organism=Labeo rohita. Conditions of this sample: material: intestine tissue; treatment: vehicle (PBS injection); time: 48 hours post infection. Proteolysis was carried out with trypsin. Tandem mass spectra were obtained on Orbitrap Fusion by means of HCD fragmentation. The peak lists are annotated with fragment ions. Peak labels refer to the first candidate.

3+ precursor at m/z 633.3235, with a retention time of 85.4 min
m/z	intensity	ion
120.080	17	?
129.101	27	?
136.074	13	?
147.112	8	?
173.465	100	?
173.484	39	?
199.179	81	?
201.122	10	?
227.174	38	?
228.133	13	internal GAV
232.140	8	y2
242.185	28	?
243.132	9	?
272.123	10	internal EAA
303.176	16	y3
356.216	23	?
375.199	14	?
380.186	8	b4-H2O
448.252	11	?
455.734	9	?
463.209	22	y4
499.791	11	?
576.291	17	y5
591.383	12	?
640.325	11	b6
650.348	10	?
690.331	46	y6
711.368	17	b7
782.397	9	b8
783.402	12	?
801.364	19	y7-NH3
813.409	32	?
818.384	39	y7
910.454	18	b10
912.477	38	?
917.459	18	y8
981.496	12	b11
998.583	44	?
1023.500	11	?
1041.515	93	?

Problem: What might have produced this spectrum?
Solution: NPSVLEAAAGAVQNLC[Carbamidomethyl]AGR
P(correct): 0.99

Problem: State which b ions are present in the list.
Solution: b6, b7, b8, b10 and b11.